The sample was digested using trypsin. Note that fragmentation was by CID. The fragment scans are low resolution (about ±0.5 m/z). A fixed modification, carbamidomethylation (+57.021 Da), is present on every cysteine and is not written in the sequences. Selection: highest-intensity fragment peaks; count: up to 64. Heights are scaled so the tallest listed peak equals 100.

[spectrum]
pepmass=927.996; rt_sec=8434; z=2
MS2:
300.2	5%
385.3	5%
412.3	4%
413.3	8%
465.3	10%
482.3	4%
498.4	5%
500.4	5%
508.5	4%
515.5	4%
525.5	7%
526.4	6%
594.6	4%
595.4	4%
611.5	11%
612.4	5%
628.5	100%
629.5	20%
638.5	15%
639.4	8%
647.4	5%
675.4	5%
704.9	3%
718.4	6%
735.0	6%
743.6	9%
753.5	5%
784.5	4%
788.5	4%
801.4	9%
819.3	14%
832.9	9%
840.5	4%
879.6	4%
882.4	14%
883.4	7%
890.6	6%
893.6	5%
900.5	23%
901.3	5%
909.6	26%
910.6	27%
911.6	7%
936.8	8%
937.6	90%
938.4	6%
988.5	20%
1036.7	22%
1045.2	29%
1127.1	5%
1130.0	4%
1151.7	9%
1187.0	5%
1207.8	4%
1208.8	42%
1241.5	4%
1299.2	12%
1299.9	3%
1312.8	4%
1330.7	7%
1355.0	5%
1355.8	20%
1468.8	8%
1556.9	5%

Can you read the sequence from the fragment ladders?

The precursor m/z of 927.996 at charge 2+ translates to a neutral mass of 1853.977 Da.

y ions: C-terminus first, starting mass water plus a proton (19.018):
y(n) 412.3: +393.3 = a gap, not read here
y(n) 525.5: +113.2 = L/I
y(n) 638.5: +113.0 = L/I
y(n) 753.5: +115.0 = D
y(n) 840.5: +87.0 = S
y(n) 937.6: +97.1 = P
y(n) 1036.7: +99.1 = V
y(n) 1151.7: +115.0 = D
y(n) 1208.8: +57.1 = G
y(n) 1355.8: +147.0 = F
y(n) 1468.8: +113.0 = L/I
Beyond the last y ion, up to the whole peptide (MH+): 386.2 = a gap, not read here

Start at 1.007 (a proton) and follow the b series from the N-terminus:
b(n) 500.4: +499.4 = a gap, not read here
b(n) 647.4: +147.0 = F
b(n) 1330.7: +683.3 = a gap, not read here
b(n) 1556.9: +226.2 = a gap that could be E + P, or L/I + L/I
The gap from the last b ion to the whole peptide (MH+, less water) is 280.1, which corresponds to a gap, not read here

Between the cleavages of b 1556.9 and y 412.3, by the precursor mass: 113.2 = L/I

These steps get as far as [gap 386.2]LFGDVPSDLLL[gap 280.1], leaving the gaps open. L = Leu or Ile.

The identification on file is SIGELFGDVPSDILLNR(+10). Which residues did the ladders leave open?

SIGE accounts for the 386.2 gap (calc. 386.180).
NR(+10) accounts for the 280.1 gap (calc. 280.152).
Peptide mass: 1853.976 Da (calculated).

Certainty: 99%
Peak annotations:
y3	412.3
b5-H2O	482.3
b5	500.4
y4-NH3	508.5
y4	525.5
y5	638.5
y5 iso1	639.4
b6	647.4
y13²⁺	735.0
y6	753.5
b8-H2O	801.4
y15-H2O²⁺ or b8	819.3
y7	840.5
a9	890.6
b9-H2O	900.5
b9-H2O iso1	901.3
y8	937.6
y9	1036.7
y10	1151.7
y11	1208.8
b13-H2O	1312.8
b13	1330.7
y12	1355.8
y13	1468.8
b15	1556.9